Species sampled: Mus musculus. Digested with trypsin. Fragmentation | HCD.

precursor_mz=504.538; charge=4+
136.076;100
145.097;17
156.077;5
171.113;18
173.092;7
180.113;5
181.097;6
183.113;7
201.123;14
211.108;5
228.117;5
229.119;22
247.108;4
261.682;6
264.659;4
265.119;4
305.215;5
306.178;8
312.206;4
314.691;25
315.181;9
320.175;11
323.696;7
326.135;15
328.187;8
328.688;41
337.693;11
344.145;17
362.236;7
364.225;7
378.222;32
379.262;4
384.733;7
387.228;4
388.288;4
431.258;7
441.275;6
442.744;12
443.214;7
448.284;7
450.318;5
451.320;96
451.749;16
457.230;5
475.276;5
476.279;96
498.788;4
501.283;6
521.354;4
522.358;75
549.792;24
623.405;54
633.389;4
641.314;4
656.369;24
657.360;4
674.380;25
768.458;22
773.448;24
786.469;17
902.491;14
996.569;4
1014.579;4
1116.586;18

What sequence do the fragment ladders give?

For precursor m/z 504.538 and charge 4+: neutral mass 2014.123 Da.

y series, C-terminal residue first, counted from water plus a proton (19.018):
y1 451.320: +432.302 = K(+304.21)
y2 522.358: +71.038 = A
y3 623.405: +101.047 = T
y4 786.469: +163.064 = Y
y6 1014.579: +228.110 = perhaps D + L/I, or E + V, or M + P (order unknown)
Last y -> MH+ (whole peptide): 1000.55 = residues not identified by this step

Reading the b ions from the N-terminus, with a proton (1.007) as the start:
b1 362.236: +361.229 = G with the terminal +304.21
b2 476.279: +114.043 = N
b4 674.380: +198.101 = perhaps P + T (order unknown)
b5 773.448: +99.068 = V
b6 902.491: +129.043 = E
b8 1116.586: +214.095 = perhaps D + V (order unknown)

Across the two ladders, b 902.491 to the complement of y 1014.579: 99.07 = V
Across the two ladders, b 1116.586 to the complement of y 1014.579: 115.03 = D
Across the two ladders, b 1116.586 to the complement of y 786.469: 113.08 = L/I

That gives [TMTpro]-GN[198.101 Da]VEVDLYTAK[TMTpro]; these steps do not settle the rest. Each L may be isoleucine.

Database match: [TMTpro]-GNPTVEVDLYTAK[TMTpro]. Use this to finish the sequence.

Gap 198.101 -> PT (198.100)
Peptide mass: 2014.123 Da (calculated).

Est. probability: 99%
Fragment annotation: y1 = 451.320, y2 = 522.358, y2^2 = 261.682, y3 = 623.405, y3^2 = 312.206, y4 = 786.469, y6 = 1014.579, b1 = 362.236, b2 = 476.279, b4 = 674.380, b5 = 773.448, b6 = 902.491, b8 = 1116.586, y4-H2O = 768.458, y4-H2O^2 = 384.733, y5-H2O^2 = 441.275, y6-H2O = 996.569, y6-H2O^2 = 498.788, b4-H2O = 656.369, a2 = 448.284, int TA-CO = 145.097, int TA = 173.092, int TV-H2O = 183.113, int TV = 201.123, int VE-H2O = 211.108, int VE = 229.119, int YT-H2O = 247.108, int YT = 265.119, int EVD-H2O = 326.135, int VEV = 328.187, int EVD = 344.145, int VEVD = 443.214, int EVDL = 457.230, int PTVEVD = 641.314, Y immonium = 136.076, whole tag = 305.215